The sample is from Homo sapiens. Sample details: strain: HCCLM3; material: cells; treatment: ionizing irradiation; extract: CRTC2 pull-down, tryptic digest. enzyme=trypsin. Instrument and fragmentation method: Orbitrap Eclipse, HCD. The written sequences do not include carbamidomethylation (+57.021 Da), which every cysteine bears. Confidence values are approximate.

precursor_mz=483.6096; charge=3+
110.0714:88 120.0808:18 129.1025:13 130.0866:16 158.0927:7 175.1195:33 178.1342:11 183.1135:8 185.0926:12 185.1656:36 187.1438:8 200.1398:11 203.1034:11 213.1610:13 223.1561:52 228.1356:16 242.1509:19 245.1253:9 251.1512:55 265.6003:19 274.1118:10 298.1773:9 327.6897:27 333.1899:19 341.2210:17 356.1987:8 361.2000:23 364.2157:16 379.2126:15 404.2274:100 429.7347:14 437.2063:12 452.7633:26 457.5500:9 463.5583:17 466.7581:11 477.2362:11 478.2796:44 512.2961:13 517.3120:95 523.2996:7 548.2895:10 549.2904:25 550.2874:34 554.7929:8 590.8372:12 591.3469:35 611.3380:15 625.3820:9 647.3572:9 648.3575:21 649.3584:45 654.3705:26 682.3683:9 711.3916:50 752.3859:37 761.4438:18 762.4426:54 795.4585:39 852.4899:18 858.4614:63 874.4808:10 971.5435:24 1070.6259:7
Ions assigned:
- 404.23: y4
- 517.31: y5
- 110.07: imm. H
- 858.46: y8
- 251.15: b2
- 223.16: a2
- 711.39: y7
- 478.28: b4
- 795.46: b7
- 185.17: int(VI-CO)
- 175.12: y1
- 327.69: y6++
- 654.37: y6
- 971.54: y9
- 361.20: b3-H2O
- 242.15: int(LQ)
- 333.19: y3
- 120.08: imm. F
- 341.22: int(LQV)
- 228.14: int(QV)
- 379.21: b3
- 429.73: y8++
- 213.16: int(VI)
- 590.84: y11-H2O++
- 466.76: b8++
- 200.14: int(QV-CO)
- 245.13: y2-NH3
- 356.20: y7++
- 158.09: y1-NH3
- 523.30: b9++
- 1070.63: y10
Putative peptide: HLQVIFGHLAASR
Posterior probability: 99%
Other candidates: none
Modifications: none
Elemental formula: C66H105N21O16
Precursor mass error: +1.5 ppm
Intensity explained: 62%
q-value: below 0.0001
Taxon: Homo sapiens
Neutral mass: 1447.807 Da
Order not fixed by the main ion series: H1-L2, A11-S12